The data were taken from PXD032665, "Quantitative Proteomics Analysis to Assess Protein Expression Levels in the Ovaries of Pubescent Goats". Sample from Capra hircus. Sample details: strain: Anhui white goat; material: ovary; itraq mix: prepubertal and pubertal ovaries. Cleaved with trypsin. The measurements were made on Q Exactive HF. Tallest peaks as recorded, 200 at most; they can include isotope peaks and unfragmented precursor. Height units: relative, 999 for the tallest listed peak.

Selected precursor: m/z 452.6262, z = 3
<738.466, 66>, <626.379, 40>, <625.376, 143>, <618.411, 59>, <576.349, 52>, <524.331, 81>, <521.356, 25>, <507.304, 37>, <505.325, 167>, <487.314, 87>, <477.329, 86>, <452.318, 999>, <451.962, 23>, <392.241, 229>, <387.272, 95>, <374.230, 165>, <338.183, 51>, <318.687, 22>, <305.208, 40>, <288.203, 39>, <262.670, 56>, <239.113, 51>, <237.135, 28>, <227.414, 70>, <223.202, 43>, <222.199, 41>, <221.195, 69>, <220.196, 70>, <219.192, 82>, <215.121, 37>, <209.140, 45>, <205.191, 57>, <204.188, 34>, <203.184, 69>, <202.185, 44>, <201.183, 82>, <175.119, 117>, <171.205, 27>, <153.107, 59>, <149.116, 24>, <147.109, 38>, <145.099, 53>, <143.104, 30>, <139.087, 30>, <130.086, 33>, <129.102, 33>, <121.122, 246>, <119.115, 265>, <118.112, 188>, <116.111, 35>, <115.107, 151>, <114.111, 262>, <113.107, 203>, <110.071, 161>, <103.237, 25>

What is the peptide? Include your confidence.
(itraq8)-SIILTHVIR
Probability: 0.99

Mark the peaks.
ion	m/z
immonium H	110.071
reporter	113.107
reporter	114.111
reporter	115.107
reporter	116.111
reporter	118.112
reporter	119.115
reporter	121.122
y1	175.119
int HV-CO	209.140
int HV	237.135
int TH	239.113
y4++	262.670
y2	288.203
int THV	338.183
y3	387.272
b1	392.241
a2	477.329
b2-H2O	487.314
b2	505.325
y4-NH3	507.304
y4	524.331
b3	618.411
y5	625.376
y5 isotope	626.379
y6	738.466